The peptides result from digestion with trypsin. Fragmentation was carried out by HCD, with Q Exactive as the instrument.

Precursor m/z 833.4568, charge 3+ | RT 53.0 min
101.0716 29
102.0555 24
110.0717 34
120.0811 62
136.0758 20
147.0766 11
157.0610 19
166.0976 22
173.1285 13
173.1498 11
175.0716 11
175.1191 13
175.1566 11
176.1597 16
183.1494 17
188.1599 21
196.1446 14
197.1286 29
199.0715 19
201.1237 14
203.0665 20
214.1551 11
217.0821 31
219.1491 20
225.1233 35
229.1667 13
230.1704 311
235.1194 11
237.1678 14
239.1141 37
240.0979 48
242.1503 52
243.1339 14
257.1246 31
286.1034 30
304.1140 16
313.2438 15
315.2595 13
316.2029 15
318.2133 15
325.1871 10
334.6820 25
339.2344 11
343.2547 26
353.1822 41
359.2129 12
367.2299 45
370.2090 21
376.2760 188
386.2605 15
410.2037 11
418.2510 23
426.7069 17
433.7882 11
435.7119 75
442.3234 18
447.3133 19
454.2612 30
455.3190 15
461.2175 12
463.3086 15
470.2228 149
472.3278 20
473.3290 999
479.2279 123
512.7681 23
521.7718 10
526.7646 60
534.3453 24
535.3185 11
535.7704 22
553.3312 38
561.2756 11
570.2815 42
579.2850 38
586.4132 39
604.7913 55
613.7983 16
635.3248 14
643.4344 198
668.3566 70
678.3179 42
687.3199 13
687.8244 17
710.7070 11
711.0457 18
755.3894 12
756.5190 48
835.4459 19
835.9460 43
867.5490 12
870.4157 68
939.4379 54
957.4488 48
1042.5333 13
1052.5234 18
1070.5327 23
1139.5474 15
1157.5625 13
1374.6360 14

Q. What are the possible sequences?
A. [TMT6plex]-HSVDSDSLSSELQQLGLPK[TMT6plex] (0.99)

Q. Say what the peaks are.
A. 101.0716 immonium Q; 102.0555 immonium E; 110.0717 immonium H; 147.0766 SS-CO internal; 157.0610 SS-H2O internal; 173.1285 SL-CO internal; 175.0716 SS internal; 199.0715 SE-H2O internal; 201.1237 SL internal; 203.0665 DS internal; 214.1551 LQ-CO internal; 217.0821 SE internal; 225.1233 EL-H2O internal; 230.1704 tag ion; 237.1678 y(2)++; 242.1503 LQ internal; 243.1339 EL internal; 257.1246 QQ internal; 286.1034 SSE-H2O internal; 304.1140 SSE internal; 334.6820 b(4)++; 339.2344 a(1); 367.2299 b(1); 370.2090 LQQ internal; 376.2760 y(1); 426.7069 b(6)-H2O++; 435.7119 b(6)++; 454.2612 b(2); 455.3190 y(2)-H2O; 470.2228 b(7)-H2O++; 473.3290 y(2); 479.2279 b(7)++; 526.7646 b(8)-H2O++; 535.3185 b(3)-H2O; 535.7704 b(8)++; 553.3312 b(3); 570.2815 b(9)-H2O++; 579.2850 b(9)++; 586.4132 y(3); 613.7983 b(10)-H2O++; 643.4344 y(4); 668.3566 b(4); 678.3179 b(11)-H2O++; 687.3199 b(11)++; 687.8244 b(11)++ 13C; 755.3894 b(5); 756.5190 y(5); 867.5490 y(6)-NH3; 870.4157 b(6); 939.4379 b(7)-H2O; 957.4488 b(7); 1042.5333 a(8); 1052.5234 b(8)-H2O; 1070.5327 b(8); 1139.5474 b(9)-H2O; 1157.5625 b(9)

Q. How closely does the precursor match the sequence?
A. Since the calculated m/z is 833.4549, the error works out to +2.2 ppm.

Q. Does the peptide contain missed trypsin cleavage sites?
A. Zero missed sites.

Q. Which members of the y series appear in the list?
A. y1, y2, y3, y4 and y5.